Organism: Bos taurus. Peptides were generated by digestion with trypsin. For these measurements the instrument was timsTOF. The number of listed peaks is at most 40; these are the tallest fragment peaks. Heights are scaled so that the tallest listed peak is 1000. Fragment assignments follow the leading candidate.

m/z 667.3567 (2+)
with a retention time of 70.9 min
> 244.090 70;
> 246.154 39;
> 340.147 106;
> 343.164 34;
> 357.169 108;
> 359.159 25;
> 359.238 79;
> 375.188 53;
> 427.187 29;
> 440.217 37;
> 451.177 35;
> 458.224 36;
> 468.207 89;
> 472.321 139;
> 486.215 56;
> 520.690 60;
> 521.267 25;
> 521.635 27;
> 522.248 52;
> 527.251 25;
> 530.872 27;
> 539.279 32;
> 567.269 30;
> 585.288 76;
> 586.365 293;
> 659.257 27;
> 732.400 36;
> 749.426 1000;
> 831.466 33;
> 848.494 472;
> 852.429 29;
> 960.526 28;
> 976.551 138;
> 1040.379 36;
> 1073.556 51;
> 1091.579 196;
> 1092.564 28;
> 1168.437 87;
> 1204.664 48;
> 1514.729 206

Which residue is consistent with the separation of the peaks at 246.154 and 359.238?
Observed difference: 113.084. Matching residue: leucine or isoleucine (L/I). Residue mass: 113.084.

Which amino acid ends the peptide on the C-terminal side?
Arginine (R)

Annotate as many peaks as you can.
246.154 [y2]; 359.238 [y3]; 472.321 [y4]; 586.365 [y5]; 749.426 [y6]; 848.494 [y7]; 976.551 [y8]; 1091.579 [y9]; 1204.664 [y10]; 486.215 [b4]; 585.288 [b5]; 732.400 [y6-NH3]; 831.466 [y7-NH3]; 340.147 [b3-H2O]; 468.207 [b4-H2O]; 567.269 [b5-H2O]; 458.224 [a4]; 244.090 [int(DQ)]

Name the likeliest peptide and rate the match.
ELDQVYNLIAR
Estimated confidence: very strong, 99%

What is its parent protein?
Carotenoid-cleaving dioxygenase, mitochondrial (BCO2, F1N2Z9), residues 391 to 401.

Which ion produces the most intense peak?
m/z 749.426, ion y6, the last 6 residues (YNLIAR), charge 1+.